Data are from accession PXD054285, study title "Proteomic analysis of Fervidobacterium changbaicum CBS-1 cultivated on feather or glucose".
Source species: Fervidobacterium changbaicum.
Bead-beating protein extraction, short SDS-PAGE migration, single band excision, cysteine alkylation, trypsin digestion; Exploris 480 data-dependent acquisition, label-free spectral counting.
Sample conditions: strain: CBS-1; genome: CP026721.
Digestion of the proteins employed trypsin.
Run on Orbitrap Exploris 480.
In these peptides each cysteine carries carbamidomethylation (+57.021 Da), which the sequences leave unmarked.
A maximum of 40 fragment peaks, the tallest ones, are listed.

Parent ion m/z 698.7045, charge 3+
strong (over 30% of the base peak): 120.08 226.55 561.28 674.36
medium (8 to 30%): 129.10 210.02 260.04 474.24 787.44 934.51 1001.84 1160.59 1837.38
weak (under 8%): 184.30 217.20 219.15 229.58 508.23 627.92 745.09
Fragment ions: immonium F 120.08, y5 561.28, y6 674.36, y7 787.44, b11 1160.59, y8 934.51, y4 474.24
Call: KTDLAIQGEGFFILSNGQR
Confidence in the match: fairly high, 90%
Mods: none
Formula: C93H148N26O29
Calculated mass: 2093.0906 Da
Error: +0.5 ppm
Share of listed intensity explained: 45%
Backbone bonds with an ion: 5 of 18
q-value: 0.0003
Neutral mass: 2093.092 Da